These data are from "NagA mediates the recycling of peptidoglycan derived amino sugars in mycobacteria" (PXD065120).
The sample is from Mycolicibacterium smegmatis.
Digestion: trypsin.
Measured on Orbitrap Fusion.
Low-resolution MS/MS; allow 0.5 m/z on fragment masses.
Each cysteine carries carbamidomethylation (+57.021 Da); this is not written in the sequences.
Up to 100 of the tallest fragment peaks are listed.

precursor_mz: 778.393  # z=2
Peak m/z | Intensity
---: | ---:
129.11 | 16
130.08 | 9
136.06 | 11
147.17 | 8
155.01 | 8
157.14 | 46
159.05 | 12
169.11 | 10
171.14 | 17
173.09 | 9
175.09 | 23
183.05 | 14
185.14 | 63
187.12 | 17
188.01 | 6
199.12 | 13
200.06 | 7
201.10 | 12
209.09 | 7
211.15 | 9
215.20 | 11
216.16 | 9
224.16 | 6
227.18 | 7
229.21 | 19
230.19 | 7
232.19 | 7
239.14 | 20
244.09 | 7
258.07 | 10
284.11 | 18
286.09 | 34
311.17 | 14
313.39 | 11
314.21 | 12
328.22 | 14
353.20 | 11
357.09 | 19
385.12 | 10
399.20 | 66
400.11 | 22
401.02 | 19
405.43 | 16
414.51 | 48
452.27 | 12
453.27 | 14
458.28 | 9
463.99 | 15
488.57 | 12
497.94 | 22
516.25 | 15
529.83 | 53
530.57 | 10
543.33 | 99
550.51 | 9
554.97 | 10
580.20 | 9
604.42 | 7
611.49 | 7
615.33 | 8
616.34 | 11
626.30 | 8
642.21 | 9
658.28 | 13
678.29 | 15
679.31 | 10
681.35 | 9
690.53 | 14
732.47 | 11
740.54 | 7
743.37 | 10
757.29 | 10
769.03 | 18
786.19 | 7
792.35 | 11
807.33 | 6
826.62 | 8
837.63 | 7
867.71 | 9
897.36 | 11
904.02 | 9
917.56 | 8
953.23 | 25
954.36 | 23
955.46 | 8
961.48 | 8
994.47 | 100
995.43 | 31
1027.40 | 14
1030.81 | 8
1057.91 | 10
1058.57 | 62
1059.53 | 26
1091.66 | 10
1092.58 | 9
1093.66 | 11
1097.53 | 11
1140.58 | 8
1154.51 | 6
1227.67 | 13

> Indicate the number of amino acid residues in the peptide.
Length: 15 residues.

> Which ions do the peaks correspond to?
175.09: y1 +R
543.33: y5
658.28: y6 +D
757.29: y7 +V
961.48: y9 +GM(+15.99)
1058.57: y10 +P
529.83: y10(2+)
185.14: b2 +AL
284.11: b3 +V
399.20: b4 +D
157.14: a2
400.11: b4 13C
1059.53: y10 13C

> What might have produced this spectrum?
1) ALVDVPGM(+15.99)VDPEAAR (confidence 99%)

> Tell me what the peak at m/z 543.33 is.
At m/z 543.33: y5, corresponding to the last 5 residues (PEAAR), charge 1+.

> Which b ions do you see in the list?
b2, b3 and b4.

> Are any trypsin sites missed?
Missed cleavages: none.